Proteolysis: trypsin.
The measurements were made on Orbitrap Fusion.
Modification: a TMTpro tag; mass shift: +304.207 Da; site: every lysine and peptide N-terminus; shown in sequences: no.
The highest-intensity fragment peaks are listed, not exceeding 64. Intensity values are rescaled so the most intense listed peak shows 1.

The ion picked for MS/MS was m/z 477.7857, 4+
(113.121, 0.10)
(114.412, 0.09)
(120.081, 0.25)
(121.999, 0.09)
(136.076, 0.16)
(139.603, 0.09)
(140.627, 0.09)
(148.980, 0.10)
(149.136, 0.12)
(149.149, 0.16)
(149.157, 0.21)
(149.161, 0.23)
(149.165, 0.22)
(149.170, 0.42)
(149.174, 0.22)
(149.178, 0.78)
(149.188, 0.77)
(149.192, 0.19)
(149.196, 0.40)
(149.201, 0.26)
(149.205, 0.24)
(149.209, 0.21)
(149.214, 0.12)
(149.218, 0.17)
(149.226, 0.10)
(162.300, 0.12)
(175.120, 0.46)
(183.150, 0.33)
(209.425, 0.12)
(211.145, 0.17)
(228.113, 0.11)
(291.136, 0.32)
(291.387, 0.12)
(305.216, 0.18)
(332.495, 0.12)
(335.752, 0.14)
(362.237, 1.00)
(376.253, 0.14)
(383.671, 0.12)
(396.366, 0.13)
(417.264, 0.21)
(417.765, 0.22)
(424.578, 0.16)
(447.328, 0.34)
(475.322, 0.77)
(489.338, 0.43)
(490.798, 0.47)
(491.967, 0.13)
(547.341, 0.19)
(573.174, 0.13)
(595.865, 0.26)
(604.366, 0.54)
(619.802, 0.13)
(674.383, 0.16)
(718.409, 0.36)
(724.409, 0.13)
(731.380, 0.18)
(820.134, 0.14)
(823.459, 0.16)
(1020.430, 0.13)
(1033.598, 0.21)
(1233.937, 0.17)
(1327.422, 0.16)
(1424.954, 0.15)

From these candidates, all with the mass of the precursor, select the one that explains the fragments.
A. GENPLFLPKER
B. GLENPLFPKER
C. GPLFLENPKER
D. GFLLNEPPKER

B, namely GLENPLFPKER. Tally of matched b and y ions: 4 for A, 9 for B, 3 for C and 3 for D.

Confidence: 99%
Marked peaks:
imm(F) 120.081
y1 175.120
cleaved tag 305.216
b1 362.237
y4++ 417.264
y4++ isotope 417.765
a2 447.328
b2 475.322
y5++ 490.798
y6++ 547.341
y7++ 595.865
b3 604.366
b4 718.409